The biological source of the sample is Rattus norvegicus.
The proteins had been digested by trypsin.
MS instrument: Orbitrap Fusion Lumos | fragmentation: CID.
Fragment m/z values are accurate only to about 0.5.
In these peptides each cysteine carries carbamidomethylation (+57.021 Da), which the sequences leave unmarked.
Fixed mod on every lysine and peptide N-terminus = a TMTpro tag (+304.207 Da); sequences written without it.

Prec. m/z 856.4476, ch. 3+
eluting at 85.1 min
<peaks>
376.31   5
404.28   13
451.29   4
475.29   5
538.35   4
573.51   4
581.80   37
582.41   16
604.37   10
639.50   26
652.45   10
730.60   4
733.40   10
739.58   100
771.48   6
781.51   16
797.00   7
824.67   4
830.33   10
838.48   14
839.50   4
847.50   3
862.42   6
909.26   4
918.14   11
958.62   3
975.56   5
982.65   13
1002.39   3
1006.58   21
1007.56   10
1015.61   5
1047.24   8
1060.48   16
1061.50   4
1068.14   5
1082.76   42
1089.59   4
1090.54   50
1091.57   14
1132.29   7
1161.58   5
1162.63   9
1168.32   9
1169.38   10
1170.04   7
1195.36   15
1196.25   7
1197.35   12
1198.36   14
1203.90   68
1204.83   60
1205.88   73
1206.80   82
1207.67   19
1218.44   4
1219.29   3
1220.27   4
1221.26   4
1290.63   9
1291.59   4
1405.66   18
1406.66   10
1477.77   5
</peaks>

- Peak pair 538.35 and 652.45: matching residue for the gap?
  The gap amounts to 114.10; the matching residue is asparagine (N) at residue mass 114.04.

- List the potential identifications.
  VAEEELDAEDRPAWNSK
Probability correct: 99%

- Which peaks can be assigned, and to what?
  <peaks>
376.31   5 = a1
404.28   13 = b1
451.29   4 = y1
475.29   5 = b2
538.35   4 = y2
573.51   4 = ?
581.80   37 = ?
582.41   16 = ?
604.37   10 = b3
639.50   26 = y8++
652.45   10 = y3
730.60   4 = ?
733.40   10 = b4
739.58   100 = y10++
771.48   6 = ?
781.51   16 = b11++
797.00   7 = y11++
824.67   4 = ?
830.33   10 = b12++
838.48   14 = y4
839.50   4 = y4 13C
847.50   3 = ?
862.42   6 = b5
909.26   4 = ?
918.14   11 = y13++
958.62   3 = b14++
975.56   5 = b6
982.65   13 = y14++
1002.39   3 = ?
1006.58   21 = y6
1007.56   10 = y6 13C
1015.61   5 = b15++
1047.24   8 = y15++
1060.48   16 = ?
1061.50   4 = ?
1068.14   5 = ?
1082.76   42 = y16++
1089.59   4 = ?
1090.54   50 = b7
1091.57   14 = b7 13C
1132.29   7 = ?
1161.58   5 = b8
1162.63   9 = y7
1168.32   9 = ?
1169.38   10 = ?
1170.04   7 = ?
1195.36   15 = ?
1196.25   7 = ?
1197.35   12 = ?
1198.36   14 = ?
1203.90   68 = ?
1204.83   60 = ?
1205.88   73 = ?
1206.80   82 = ?
1207.67   19 = ?
1218.44   4 = ?
1219.29   3 = ?
1220.27   4 = ?
1221.26   4 = ?
1290.63   9 = b9
1291.59   4 = b9 13C
1405.66   18 = b10
1406.66   10 = ?
1477.77   5 = y10
</peaks>

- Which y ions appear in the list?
  y1, y2, y3, y4, y6, y7, y8, y10, y11, y13, y14, y15 and y16.